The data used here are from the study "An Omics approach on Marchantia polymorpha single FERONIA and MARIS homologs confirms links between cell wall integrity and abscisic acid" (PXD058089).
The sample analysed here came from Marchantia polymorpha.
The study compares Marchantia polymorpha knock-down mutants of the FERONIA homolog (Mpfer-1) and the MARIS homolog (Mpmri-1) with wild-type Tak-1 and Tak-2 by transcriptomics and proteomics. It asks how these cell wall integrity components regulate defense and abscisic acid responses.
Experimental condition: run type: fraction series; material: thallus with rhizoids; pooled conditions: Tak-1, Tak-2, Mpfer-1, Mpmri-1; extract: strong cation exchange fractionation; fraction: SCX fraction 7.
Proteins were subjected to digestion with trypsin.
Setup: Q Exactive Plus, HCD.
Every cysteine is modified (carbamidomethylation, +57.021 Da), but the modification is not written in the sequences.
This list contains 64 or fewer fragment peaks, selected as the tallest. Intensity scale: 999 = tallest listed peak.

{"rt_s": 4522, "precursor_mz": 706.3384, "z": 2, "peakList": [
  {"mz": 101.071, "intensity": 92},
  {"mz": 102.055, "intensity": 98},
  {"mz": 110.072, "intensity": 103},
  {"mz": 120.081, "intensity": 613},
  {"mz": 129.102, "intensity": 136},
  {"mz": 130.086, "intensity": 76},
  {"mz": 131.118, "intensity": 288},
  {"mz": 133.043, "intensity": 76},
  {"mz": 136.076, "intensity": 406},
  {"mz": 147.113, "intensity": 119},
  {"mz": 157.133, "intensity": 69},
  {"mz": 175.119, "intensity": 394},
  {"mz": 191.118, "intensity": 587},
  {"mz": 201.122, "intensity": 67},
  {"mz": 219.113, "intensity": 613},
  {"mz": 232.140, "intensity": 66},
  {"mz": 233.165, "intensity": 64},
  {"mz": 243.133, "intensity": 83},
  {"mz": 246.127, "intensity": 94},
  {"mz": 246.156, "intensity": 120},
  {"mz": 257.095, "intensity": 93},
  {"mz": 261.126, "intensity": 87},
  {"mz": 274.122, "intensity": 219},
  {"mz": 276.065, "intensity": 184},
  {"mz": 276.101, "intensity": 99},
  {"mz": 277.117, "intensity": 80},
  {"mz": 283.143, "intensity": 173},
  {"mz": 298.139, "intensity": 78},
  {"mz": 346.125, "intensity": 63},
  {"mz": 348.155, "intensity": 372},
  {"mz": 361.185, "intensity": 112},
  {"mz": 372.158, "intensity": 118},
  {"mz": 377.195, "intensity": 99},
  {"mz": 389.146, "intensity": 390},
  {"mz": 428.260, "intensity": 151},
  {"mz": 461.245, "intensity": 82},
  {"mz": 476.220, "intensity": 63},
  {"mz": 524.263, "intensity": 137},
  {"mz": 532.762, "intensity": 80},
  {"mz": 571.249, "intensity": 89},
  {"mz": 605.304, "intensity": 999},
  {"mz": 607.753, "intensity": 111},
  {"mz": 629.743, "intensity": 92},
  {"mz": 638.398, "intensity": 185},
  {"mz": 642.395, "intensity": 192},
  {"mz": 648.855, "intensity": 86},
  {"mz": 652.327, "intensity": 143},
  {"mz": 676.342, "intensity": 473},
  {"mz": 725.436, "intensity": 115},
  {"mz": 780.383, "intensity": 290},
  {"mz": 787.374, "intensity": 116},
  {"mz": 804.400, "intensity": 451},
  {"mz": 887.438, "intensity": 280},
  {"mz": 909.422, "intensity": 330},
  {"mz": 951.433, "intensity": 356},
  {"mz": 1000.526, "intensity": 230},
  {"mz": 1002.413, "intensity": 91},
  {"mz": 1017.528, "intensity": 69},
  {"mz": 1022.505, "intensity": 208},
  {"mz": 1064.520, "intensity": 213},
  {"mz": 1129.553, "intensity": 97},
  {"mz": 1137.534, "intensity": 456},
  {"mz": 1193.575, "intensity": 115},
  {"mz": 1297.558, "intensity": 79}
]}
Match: AFELM[Oxidation]QAPFGER
Match confidence: confident, 99%
Could also be: none close
Theoretical neutral mass: 1410.6602 Da | Precursor error: +1.5 ppm | Bonds covered: 8 of 11 | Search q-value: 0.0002 | Protein match: Uncharacterized protein (AXG93_3017s1120, A0A176WJ18) | Taxon: Marchantia polymorpha | Residues whose order the peaks leave open: A1-F2, P8-F9, G10-E11
Peaks accounted for:
m/z 175.119: y1
m/z 361.185: y3
m/z 605.304: y5
m/z 676.342: y6
m/z 804.400: y7
m/z 951.433: y8
m/z 476.220: y8^2
m/z 1064.520: y9
m/z 532.762: y9^2
m/z 219.113: b2
m/z 348.155: b3
m/z 787.374: y7-17
m/z 887.438: y8-64
m/z 1000.526: y9-64
m/z 191.118: a2
m/z 243.133: EL internal
m/z 261.126: LM[Oxidation] internal
m/z 276.101: M[Oxidation]Q internal
m/z 277.117: FE internal
m/z 101.071: imm Q
m/z 102.055: imm E
m/z 120.081: imm F